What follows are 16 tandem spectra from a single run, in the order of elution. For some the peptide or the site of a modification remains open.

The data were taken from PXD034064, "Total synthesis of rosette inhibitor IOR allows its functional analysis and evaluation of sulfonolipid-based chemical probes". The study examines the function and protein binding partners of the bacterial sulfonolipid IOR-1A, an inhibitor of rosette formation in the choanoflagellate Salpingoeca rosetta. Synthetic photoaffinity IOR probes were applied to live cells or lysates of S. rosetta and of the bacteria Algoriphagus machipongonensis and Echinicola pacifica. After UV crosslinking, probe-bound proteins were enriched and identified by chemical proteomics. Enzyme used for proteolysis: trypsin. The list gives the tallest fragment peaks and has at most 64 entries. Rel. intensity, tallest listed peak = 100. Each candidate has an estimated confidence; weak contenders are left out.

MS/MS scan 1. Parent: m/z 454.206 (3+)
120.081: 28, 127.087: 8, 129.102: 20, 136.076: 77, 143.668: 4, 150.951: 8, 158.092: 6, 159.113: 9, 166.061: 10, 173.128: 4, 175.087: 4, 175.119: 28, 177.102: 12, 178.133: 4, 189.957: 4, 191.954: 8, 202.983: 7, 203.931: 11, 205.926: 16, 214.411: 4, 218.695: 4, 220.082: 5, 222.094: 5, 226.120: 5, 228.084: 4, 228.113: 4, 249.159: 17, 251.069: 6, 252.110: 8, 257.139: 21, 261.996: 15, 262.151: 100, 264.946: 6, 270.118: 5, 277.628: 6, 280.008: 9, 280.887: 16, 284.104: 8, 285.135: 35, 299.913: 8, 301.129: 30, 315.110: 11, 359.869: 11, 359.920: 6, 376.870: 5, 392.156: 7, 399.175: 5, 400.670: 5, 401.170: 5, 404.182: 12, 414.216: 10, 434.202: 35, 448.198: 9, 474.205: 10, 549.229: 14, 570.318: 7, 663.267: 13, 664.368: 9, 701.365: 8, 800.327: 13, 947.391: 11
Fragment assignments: y1 +R at 175.12; y2 +S at 262.15; y4 +GD at 434.20; y5 +N[Deamidated] at 549.23; y6 +N at 663.27; y7 +H at 800.33; y7++ at 400.67; y8 +F at 947.39; y8++ at 474.21; b3 +IYH at 414.22; y1-NH3 at 158.09; y7-NH3++ at 392.16; a2 at 249.16; precursor-H2O+++ at 448.20; internal-HN at 252.11; internal-HF-CO at 257.14; internal-HF at 285.14; internal-YH at 301.13; immonium F at 120.08; immonium Y at 136.08
Best hit: IYHFHNN[Deamidated]GDSR, probability 0.98
Matched intensity: 60%
Backbone bonds with an ion: 7 of 10
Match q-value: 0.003

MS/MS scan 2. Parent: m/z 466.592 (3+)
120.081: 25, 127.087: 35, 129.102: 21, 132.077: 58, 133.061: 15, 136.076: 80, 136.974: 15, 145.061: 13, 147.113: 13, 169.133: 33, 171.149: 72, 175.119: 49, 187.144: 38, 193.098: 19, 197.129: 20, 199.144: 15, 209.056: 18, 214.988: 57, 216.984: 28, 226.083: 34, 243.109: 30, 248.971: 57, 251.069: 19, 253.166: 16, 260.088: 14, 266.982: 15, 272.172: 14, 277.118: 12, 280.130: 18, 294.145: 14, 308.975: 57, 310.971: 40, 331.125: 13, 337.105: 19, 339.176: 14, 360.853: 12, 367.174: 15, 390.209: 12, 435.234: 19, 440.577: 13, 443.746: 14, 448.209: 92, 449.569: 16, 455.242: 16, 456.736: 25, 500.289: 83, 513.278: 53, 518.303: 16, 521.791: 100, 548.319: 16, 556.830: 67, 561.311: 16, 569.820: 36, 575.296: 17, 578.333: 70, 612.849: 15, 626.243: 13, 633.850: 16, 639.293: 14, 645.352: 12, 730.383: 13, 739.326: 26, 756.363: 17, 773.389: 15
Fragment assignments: y1 +R at 175.12; y3 +NT at 390.21; y4 +K[Carbamyl] at 561.31; y6 +PD at 773.39; y8++ +LR at 521.79; y9++ +L at 578.33; b2 +NQ at 243.11; y6-NH3 at 756.36; y7-NH3++ at 456.74; y8-NH3++ at 513.28; y9-NH3++ at 569.82; y10-NH3++ at 633.85; b2-NH3 at 226.08
Best hit: NQLLRPDK[Carbamyl]NTR, probability 0.75

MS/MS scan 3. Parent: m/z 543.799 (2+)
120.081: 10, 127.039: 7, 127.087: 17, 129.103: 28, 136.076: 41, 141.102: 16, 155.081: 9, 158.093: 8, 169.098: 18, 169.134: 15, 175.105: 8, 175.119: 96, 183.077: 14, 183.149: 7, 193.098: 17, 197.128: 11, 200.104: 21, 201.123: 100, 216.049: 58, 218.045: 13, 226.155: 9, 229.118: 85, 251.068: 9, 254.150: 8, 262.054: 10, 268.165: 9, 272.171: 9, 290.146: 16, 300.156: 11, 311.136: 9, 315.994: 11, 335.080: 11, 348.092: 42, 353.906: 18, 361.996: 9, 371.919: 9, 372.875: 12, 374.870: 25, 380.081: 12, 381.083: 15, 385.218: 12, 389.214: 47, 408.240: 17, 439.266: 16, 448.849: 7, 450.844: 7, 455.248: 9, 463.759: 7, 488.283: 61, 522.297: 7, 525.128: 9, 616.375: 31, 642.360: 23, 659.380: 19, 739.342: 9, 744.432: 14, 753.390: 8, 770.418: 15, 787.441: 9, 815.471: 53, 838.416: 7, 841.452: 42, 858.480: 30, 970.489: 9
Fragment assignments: y1 +R at 175.12; y2 +D at 290.15; y3 +V at 389.21; y4 +V at 488.28; y5 +K[Carbamyl] at 659.38; y6 +Q at 787.44; y7 +A at 858.48; b2 +VE at 229.12; b3 +A at 300.16; y1-NH3 at 158.09; y5-NH3 at 642.36; y6-NH3 at 770.42; y6-H2O++ at 385.22; y7-NH3 at 841.45; y8-NH3 at 970.49; a2 at 201.12; internal-AQ at 200.10
Best hit: VEAQK[Carbamyl]VVDR, probability 0.90
Matched intensity: 46%
Backbone bonds with an ion: 7 of 8
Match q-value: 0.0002

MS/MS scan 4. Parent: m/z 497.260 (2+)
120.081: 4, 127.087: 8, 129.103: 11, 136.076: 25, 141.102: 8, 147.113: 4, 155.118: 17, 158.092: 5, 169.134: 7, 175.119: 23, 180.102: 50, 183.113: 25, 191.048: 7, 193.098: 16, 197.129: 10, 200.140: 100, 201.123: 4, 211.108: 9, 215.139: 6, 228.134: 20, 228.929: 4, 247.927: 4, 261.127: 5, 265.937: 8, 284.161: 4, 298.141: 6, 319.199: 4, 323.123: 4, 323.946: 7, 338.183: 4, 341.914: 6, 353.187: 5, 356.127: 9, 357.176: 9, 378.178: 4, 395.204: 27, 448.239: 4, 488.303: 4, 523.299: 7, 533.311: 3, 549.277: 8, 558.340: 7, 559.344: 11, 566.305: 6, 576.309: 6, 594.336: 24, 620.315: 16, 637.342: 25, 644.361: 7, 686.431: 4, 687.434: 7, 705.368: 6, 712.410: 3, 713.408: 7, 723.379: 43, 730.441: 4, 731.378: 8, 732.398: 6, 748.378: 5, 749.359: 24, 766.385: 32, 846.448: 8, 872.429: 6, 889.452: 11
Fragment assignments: y1 +R at 175.12; y2 +Y at 338.18; y3 +G at 395.20; y4 +K[Carbamyl] at 566.31; y5 +A at 637.34; y6 +E at 766.39; b2 +NL at 228.13; b3 +E at 357.18; y1-NH3 at 158.09; y3-NH3 at 378.18; y4-NH3 at 549.28; y5-NH3 at 620.32; y6-H2O at 748.38; y6-NH3 at 749.36; b2-NH3 at 211.11; a2 at 200.14; immonium Y at 136.08
Best hit: NLEAK[Carbamyl]GYR, probability 0.90
Matched intensity: 44%
Backbone bonds with an ion: 6 of 7
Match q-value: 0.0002

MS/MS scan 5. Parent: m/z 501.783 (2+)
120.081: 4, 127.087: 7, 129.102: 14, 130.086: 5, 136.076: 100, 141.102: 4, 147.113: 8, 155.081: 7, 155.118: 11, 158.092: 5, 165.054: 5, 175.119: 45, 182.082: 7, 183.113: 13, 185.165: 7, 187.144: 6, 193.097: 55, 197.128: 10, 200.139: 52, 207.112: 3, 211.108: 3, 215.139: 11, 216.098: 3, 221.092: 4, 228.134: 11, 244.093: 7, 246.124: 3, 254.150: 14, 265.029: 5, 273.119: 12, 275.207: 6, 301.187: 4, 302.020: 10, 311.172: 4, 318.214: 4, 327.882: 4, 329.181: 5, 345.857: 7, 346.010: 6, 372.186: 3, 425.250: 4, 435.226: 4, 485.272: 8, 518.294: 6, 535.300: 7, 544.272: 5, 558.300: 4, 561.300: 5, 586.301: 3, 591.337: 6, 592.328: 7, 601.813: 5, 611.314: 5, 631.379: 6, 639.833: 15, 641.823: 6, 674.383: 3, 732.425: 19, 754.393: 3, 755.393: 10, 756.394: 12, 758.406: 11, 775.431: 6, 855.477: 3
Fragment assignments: y1 +K at 147.11; y2 +K[Carbamyl] at 318.21; y4 +NE at 561.30; y5 +L at 674.38; y6 +T at 775.43; b2 +NL at 228.13; b3 +T at 329.18; y1-H2O at 129.10; y1-NH3 at 130.09; y4-NH3 at 544.27; y6-NH3 at 758.41; b2-NH3 at 211.11; b3-H2O at 311.17; a2 at 200.14; a3 at 301.19
Best hit: NLTLNEK[Carbamyl]K, probability 0.40

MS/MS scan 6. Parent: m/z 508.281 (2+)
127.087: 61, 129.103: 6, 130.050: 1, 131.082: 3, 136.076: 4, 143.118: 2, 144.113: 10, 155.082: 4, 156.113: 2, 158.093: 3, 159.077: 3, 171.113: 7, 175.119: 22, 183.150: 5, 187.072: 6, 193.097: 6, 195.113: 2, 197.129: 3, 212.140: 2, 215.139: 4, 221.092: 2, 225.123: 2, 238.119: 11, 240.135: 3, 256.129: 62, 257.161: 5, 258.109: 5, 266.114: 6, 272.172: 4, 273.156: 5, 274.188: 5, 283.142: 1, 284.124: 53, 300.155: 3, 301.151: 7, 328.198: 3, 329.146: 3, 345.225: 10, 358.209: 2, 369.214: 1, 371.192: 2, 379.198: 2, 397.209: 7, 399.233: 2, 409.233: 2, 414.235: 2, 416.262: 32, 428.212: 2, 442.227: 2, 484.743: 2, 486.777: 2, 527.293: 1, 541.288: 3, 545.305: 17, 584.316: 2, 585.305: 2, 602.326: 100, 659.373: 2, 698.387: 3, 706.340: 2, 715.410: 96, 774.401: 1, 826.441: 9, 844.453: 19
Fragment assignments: y1 +R at 175.12; y2 +V at 274.19; y3 +A at 345.23; y4 +A at 416.26; y5 +E at 545.31; y5++ at 273.16; y6 +G at 602.33; y7 +L at 715.41; y7++ at 358.21; y8 +E at 844.45; b2 +K[Carbamyl]E at 301.15; b3 +L at 414.24; y1-NH3 at 158.09; y2-NH3 at 257.16; y3-NH3 at 328.20; y4-NH3 at 399.23; y5-H2O at 527.29; y6-H2O at 584.32; y6-NH3 at 585.31; y7-NH3 at 698.39; y8-H2O at 826.44; b2-H2O at 283.14; b2-NH3 at 284.12; b3-NH3 at 397.21; a1 at 144.11; internal-LG-CO at 143.12; internal-GE-CO at 159.08; internal-LG at 171.11; internal-GE at 187.07; internal-GEA at 258.11; internal-ELG at 300.16; internal-GEAA at 329.15; internal-LGEA at 371.19
Best hit: K[Carbamyl]ELGEAAVR, probability 0.80; alternatively [Carbamyl]-KELGEAAVR, probability 0.10
Localization is not certain.

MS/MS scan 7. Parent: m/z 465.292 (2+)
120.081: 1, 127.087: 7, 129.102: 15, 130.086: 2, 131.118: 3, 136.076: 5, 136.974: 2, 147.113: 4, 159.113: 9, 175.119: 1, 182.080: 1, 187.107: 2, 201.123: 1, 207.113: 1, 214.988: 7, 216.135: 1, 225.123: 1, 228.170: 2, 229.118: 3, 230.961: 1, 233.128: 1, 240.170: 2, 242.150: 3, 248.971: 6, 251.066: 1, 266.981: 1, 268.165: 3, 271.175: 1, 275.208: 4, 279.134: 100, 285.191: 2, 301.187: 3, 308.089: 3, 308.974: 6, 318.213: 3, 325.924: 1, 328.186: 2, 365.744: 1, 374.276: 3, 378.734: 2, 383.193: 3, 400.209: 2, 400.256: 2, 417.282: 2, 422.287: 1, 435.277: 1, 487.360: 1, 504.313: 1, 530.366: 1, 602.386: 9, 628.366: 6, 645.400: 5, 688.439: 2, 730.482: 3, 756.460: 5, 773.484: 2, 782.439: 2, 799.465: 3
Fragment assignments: y1 +K at 147.11; y3 +K[Carbamyl]V at 417.28; y4 +S at 504.31; y6 +AI at 688.44; b2 +IQ at 242.15; y1-H2O at 129.10; y1-NH3 at 130.09; y2-H2O at 228.17; y3-NH3 at 400.26; y7-NH3 at 799.47; b2-NH3 at 225.12; a3 at 285.19
Best hit: IQAISK[Carbamyl]VK, probability 0.40

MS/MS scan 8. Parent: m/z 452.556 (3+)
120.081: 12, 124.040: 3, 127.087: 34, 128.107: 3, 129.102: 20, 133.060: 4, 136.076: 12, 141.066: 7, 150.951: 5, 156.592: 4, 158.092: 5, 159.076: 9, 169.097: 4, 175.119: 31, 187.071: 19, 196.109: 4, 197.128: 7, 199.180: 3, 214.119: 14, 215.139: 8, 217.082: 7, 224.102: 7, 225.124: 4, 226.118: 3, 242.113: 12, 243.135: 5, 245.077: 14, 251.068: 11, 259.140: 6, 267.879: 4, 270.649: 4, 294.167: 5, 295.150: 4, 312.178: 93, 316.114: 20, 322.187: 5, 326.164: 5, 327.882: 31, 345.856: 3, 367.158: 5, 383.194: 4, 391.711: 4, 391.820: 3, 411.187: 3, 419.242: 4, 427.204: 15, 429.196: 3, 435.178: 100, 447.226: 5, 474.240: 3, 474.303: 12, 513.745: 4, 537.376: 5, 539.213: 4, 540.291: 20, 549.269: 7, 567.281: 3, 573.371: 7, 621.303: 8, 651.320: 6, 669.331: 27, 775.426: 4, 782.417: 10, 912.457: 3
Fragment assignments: y1 +R at 175.12; y2 +H at 312.18; y2++ at 156.59; y3 +D at 427.20; y4 +I at 540.29; y4++ at 270.65; y5 +E at 669.33; y6 +L at 782.42; y6++ at 391.71; y8++ +DE at 513.75; y9++ +A at 549.27; b2 +SK[Carbamyl] at 259.14; y1-NH3 at 158.09; y2-H2O at 294.17; y2-NH3 at 295.15; y5-H2O at 651.32; y5-H2O++ at 326.16; y6-NH3++ at 383.19; y7-H2O++ at 447.23; b2-NH3 at 242.11; internal-ADE at 316.11; internal-ADEL at 429.20
Best hit: SK[Carbamyl]ADELEIDHR, probability 0.90
Matched intensity: 41%
Backbone bonds with an ion: 8 of 10

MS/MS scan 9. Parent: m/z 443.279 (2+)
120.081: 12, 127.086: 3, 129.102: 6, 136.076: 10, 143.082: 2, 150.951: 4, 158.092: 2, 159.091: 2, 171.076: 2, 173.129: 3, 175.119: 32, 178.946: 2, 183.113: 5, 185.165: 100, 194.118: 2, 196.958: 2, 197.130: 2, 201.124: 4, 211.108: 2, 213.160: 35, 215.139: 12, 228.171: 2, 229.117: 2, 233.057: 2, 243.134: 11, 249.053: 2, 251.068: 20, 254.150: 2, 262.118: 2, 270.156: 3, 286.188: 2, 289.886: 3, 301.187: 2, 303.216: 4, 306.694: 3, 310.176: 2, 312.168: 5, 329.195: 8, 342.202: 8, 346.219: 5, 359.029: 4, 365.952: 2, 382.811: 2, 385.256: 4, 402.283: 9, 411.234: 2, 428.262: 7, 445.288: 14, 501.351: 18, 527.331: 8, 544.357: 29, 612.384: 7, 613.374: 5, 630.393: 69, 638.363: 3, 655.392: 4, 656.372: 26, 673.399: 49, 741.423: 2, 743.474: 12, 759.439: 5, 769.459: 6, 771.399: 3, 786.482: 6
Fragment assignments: y1 +R at 175.12; y2 +K[Carbamyl] at 346.22; y3 +V at 445.29; y4 +V at 544.36; y5 +E at 673.40; y6 +L at 786.48; b2 +VL at 213.16; b3 +E at 342.20; y1-NH3 at 158.09; y2-NH3 at 329.20; y3-NH3 at 428.26; y4-NH3 at 527.33; y5-H2O at 655.39; y5-NH3 at 656.37; y6-NH3 at 769.46; a2 at 185.17; internal-EV-CO at 201.12; internal-EV-H2O at 211.11; internal-LE-CO at 215.14; internal-EV at 229.12; internal-LE at 243.13
Best hit: VLEVVK[Carbamyl]R, probability 0.90
Matched intensity: 59%
Backbone bonds with an ion: 6 of 6
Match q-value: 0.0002

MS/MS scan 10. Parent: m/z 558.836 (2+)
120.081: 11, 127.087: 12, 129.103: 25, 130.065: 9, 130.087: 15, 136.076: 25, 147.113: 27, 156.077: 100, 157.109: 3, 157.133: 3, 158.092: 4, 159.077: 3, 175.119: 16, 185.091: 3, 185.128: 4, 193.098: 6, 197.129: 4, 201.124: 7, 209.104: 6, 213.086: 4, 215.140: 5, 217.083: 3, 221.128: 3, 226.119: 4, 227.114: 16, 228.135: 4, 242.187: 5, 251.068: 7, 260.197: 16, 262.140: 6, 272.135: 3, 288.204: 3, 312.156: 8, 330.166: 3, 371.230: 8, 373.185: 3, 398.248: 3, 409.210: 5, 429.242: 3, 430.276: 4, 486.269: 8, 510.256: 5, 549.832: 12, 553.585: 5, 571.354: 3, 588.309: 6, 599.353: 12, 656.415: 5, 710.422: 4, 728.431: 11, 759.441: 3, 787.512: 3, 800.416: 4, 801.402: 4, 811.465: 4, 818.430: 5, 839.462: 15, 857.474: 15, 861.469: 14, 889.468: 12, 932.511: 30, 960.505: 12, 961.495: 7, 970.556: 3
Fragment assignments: y1 +K at 147.11; y2 +I at 260.20; b2 +LK at 242.19; b3 +E at 371.23; b6 +SK[Carbamyl]V at 728.43; b7 +E at 857.47; b7++ at 429.24; b8 +I at 970.56; y1-H2O at 129.10; y1-NH3 at 130.09; b6-H2O at 710.42; b7-H2O at 839.46; precursor-H2O++ at 549.83
Best hit: LKESK[Carbamyl]VEIK, probability 0.65

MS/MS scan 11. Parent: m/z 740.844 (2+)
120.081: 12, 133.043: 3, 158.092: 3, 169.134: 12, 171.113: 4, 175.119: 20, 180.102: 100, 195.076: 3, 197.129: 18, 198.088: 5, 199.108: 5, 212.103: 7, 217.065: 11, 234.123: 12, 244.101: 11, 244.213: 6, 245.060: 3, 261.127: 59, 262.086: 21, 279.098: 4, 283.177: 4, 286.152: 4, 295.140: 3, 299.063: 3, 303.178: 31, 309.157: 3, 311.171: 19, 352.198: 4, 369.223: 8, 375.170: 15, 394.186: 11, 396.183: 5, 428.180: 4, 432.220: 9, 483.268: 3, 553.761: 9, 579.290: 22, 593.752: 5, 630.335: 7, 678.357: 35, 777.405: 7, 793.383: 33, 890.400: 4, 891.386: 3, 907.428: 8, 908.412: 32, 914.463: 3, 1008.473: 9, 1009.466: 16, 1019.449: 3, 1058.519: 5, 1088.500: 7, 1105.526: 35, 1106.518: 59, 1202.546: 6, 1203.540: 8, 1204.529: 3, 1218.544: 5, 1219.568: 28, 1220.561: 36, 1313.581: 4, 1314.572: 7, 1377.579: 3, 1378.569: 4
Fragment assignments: y1 +R at 175.12; y2 +Q at 303.18; y3 +E at 432.22; y4 +F at 579.29; y5 +V at 678.36; y6 +D at 793.38; y7 +N[Deamidated] at 908.41; y8 +T at 1009.47; y9 +P at 1106.52; y9++ at 553.76; y10 +N at 1220.56; b2 +IM[Oxidation] at 261.13; b3 +N at 375.17; y1-NH3 at 158.09; y2-NH3 at 286.15; y7-H2O at 890.40; y7-NH3 at 891.39; y9-H2O at 1088.50; y10-H2O at 1202.55; y10-NH3 at 1203.54; b2-CH4SO at 197.13; b3-CH4SO at 311.17; internal-PT-CO at 171.11; internal-PT at 199.11; internal-NP at 212.10; internal-M[Oxidation]N at 262.09; internal-NPTN[Deamidated] at 428.18; immonium F at 120.08
Best hit: IM[Oxidation]NPTN[Deamidated]DVFEQR, probability 0.98
Matched intensity: 59%
Backbone bonds with an ion: 10 of 11
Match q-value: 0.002

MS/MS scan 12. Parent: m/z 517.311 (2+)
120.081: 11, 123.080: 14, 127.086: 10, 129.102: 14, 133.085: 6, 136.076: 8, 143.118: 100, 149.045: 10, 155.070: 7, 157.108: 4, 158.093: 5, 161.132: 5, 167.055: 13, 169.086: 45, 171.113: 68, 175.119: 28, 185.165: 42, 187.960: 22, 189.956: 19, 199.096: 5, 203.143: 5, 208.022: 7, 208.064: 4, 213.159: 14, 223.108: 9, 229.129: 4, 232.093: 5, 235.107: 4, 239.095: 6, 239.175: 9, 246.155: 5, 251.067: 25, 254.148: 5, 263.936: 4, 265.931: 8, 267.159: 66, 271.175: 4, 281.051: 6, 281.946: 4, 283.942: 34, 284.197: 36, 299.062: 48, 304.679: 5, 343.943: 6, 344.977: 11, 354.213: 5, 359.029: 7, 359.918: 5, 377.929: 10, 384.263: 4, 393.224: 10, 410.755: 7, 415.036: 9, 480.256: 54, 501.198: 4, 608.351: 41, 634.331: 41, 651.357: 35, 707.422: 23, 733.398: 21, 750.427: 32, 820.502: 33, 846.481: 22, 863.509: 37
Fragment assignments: y1 +R at 175.12; y2 +A at 246.16; y3 +F at 393.22; y4 +S at 480.26; y5 +K[Carbamyl] at 651.36; y6 +V at 750.43; y7 +L at 863.51; b2 +AV at 171.11; b3 +L at 284.20; y1-H2O at 157.11; y1-NH3 at 158.09; y2-NH3 at 229.13; y5-NH3 at 634.33; y6-NH3 at 733.40; y7-NH3 at 846.48; a2 at 143.12; internal-VL-CO at 185.17; internal-VL at 213.16; internal-SF at 235.11; internal-VK[Carbamyl] at 271.18; internal-LVK[Carbamyl] at 384.26; immonium F at 120.08
Best hit: AVLVK[Carbamyl]SFAR, probability 0.85
Matched intensity: 50%
Backbone bonds with an ion: 7 of 8
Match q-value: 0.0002

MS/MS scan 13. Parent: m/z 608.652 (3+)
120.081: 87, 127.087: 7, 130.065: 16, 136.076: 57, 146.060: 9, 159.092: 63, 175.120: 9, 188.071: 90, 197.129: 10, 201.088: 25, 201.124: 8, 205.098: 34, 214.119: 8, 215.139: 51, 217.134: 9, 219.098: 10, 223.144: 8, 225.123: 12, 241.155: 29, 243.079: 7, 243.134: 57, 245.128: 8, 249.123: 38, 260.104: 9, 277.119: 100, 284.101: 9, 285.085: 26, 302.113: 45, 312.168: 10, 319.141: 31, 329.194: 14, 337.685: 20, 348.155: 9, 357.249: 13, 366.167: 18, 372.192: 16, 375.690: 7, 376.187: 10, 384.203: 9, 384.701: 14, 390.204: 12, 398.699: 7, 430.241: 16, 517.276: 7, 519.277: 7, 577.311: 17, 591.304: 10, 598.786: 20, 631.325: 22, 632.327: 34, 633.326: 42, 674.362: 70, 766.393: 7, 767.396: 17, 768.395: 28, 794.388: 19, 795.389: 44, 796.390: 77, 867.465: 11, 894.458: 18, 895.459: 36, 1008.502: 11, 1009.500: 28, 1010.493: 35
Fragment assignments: -
Best hit: unknown

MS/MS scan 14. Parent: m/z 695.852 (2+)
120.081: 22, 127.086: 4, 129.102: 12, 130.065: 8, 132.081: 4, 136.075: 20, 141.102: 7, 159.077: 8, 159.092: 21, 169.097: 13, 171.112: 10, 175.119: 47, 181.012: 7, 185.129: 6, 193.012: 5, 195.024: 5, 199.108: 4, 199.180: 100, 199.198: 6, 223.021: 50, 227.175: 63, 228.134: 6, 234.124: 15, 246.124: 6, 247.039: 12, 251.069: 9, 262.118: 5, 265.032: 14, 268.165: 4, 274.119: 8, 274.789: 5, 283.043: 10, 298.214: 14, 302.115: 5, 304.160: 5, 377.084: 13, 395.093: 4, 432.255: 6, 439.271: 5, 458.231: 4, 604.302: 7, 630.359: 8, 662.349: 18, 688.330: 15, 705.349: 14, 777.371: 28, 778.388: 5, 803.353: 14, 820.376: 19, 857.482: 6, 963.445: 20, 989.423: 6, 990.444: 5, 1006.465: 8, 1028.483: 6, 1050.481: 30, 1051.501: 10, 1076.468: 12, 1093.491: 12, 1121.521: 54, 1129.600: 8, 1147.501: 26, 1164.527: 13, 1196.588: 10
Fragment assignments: y1 +R at 175.12; y2 +E at 304.16; y4 +EK[Carbamyl] at 604.30; y5 +T at 705.35; y6 +D at 820.38; y7 +W at 1006.47; y8 +S at 1093.49; y9 +A at 1164.53; b2 +LL at 227.18; b3 +A at 298.21; y3-NH3 at 458.23; y5-NH3 at 688.33; y6-NH3 at 803.35; y7-NH3 at 989.42; y8-NH3 at 1076.47; y9-NH3 at 1147.50; a2 at 199.18; internal-AS at 159.08; internal-LA at 185.13; internal-SW-CO at 246.12; internal-SW at 274.12; internal-WD at 302.12; immonium W at 159.09
Best hit: LLASWDTEK[Carbamyl]ER, probability 0.80

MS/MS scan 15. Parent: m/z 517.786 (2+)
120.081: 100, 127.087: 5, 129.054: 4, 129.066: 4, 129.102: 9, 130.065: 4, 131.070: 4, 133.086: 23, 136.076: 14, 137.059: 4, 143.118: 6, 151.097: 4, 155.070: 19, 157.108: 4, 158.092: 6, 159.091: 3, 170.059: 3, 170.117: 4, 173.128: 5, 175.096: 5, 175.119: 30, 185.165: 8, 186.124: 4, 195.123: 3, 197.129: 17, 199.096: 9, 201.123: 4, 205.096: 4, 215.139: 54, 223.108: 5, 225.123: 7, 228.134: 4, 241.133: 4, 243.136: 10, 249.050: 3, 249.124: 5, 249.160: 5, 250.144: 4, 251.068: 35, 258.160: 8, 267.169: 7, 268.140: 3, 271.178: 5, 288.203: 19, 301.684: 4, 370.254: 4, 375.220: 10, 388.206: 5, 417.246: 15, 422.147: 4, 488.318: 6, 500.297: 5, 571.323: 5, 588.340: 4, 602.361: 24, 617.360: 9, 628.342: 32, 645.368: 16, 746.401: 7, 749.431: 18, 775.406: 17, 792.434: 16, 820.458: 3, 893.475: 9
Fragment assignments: y1 +R at 175.12; y2 +I at 288.20; y3 +E at 417.25; y4 +K[Carbamyl] at 588.34; y5 +G at 645.37; y6 +F at 792.43; b2 +EL at 243.14; y1-H2O at 157.11; y1-NH3 at 158.09; y2-NH3 at 271.18; y4-NH3 at 571.32; y5-NH3 at 628.34; y6-NH3 at 775.41; y6-NH3++ at 388.21; b2-H2O at 225.12; a2 at 215.14; internal-FG at 205.10; immonium F at 120.08
Best hit: ELFGK[Carbamyl]EIR, probability 0.90
Matched intensity: 50%
Backbone bonds with an ion: 6 of 7
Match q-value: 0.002

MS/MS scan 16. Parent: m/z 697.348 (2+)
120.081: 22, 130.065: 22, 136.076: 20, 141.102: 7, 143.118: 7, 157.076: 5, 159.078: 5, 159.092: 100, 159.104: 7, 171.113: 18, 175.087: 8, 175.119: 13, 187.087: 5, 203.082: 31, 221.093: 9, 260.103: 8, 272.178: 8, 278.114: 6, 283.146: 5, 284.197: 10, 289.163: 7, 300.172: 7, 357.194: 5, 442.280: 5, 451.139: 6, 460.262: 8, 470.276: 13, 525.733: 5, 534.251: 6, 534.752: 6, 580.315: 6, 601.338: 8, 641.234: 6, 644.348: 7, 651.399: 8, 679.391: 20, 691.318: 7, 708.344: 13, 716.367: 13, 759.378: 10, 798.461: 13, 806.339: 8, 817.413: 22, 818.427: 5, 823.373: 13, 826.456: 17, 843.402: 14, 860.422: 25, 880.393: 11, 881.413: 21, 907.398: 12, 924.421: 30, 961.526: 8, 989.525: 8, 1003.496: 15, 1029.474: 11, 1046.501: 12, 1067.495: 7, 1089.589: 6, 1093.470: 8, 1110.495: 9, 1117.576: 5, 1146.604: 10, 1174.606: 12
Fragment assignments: y1 +R at 175.12; y2 +N at 289.16; y3 +K[Carbamyl] at 460.26; y5 +TM[Oxidation] at 708.34; y6 +D at 823.37; y7 +T at 924.42; y8 +W at 1110.50; b2 +LG at 171.11; b3 +L at 284.20; b4 +W at 470.28; y5-CH4SO at 644.35; y5-NH3 at 691.32; y6-CH4SO at 759.38; y7-CH4SO at 860.42; y7-NH3 at 907.40; y8-CH4SO at 1046.50; y8-NH3 at 1093.47; a2 at 143.12; a4 at 442.28; internal-GLW at 357.19; immonium W at 159.09
Best hit: LGLWTDTM[Oxidation]K[Carbamyl]NR, probability 0.90
Matched intensity: 42%
Backbone bonds with an ion: 8 of 10
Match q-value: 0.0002